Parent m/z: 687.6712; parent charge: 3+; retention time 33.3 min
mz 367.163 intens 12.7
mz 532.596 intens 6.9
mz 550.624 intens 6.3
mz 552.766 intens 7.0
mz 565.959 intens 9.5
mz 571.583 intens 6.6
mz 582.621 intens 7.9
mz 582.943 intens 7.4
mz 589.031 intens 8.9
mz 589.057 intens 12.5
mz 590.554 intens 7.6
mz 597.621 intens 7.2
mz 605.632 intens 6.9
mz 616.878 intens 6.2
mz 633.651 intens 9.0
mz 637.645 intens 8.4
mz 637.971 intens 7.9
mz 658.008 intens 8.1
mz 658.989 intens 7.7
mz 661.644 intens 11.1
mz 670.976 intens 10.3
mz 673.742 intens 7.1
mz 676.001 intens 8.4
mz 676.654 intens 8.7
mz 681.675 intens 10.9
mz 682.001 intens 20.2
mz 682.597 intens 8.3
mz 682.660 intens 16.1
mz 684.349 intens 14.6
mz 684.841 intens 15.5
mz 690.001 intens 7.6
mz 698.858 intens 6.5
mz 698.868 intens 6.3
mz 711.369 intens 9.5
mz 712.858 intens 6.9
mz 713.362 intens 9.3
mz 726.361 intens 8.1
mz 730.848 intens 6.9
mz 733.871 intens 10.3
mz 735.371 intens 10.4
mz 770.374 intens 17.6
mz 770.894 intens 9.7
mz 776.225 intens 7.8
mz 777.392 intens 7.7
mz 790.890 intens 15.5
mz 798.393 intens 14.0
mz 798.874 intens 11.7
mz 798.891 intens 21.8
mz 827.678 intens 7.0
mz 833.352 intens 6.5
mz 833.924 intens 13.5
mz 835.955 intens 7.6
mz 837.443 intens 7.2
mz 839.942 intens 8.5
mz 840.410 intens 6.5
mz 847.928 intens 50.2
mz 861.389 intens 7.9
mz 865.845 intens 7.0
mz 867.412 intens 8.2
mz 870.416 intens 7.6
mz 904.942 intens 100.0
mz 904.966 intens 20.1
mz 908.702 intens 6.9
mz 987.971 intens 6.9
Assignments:
367.16 → y3
712.86 → b11 2+
798.39 → b13 2+
847.93 → b14 2+
904.94 → b15 2+
681.68 → precursor-H2O 3+
682.00 → precursor-NH3 3+
713.36 → b11 2+ isotope
798.89 → b13 2+ isotope
Putative peptide: DLPKNWDWRNVNGVNYA, highly likely
Elemental formula: C93H133N27O27
Precursor error: +2.6 ppm
Explained intensity: 33%
Measured neutral mass: 2059.992 Da
Order not shown by the fragments: D1-V11, N12-G13, Y16-A17

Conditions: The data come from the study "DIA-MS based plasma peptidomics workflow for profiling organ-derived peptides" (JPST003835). The sample was taken from Mus musculus. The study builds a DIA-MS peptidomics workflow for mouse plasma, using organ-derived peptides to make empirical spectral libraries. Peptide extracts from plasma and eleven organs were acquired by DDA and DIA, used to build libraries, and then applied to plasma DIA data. Endogenous peptide extraction from mouse plasma (6 µL equivalent) and organs (400 µg equivalent); timsTOF HT LC-MS with DDA and DIA acquisition; some liver DDA runs compare precursor charge ranges 1-5 and 2-5. The analysis was done without digesting the sample with a protease. Note that the instrument was timsTOF HT.